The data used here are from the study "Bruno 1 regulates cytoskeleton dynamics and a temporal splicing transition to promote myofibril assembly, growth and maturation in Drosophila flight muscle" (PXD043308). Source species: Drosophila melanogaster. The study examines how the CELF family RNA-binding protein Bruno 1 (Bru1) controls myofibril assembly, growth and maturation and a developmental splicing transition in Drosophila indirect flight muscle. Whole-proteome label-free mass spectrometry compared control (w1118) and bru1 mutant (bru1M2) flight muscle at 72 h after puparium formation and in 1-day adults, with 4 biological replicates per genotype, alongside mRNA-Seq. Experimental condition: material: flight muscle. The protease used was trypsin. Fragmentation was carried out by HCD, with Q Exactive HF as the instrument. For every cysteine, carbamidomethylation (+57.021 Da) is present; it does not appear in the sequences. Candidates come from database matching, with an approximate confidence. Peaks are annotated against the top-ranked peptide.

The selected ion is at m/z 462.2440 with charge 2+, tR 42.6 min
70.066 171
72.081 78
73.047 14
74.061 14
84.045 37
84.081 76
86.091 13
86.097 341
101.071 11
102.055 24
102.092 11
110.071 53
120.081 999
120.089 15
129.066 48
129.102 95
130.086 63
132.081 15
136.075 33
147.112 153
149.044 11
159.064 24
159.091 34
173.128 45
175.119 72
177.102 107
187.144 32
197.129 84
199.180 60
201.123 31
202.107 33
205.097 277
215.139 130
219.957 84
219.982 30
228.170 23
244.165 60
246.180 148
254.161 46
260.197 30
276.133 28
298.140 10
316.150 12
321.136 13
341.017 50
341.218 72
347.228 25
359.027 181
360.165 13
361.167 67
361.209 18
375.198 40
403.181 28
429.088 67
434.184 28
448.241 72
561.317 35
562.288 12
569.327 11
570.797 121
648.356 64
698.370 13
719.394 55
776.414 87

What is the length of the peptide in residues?
Residues: 9.

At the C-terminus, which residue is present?
It is lysine (K).

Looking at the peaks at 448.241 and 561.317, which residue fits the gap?
The distance between the peaks is 113.076, which fits the residue mass of leucine or isoleucine (L/I), 113.084.

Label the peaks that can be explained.
Imm-F (120.081), Imm-L/I (86.097), b2 (205.097), y1 (147.112), y2 (246.180), a2 (177.102), y1-H2O (129.102), y8 (776.414), Imm-V (72.081), Imm-K-NH3 (84.081), y4 (448.241), y6 (648.356), y1-NH3 (130.086), y7 (719.394), int(GA) (129.066), int(SL-CO) (173.128), y5 (561.317), int(SL) (201.123), b3 (276.133), int(SLSD) (403.181), y2-H2O (228.170), y3 (361.209), int(LSD) (316.150), int(GA-CO) (101.071), int(LSD-H2O) (298.140)

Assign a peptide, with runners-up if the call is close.
FGASLSDVK (0.99)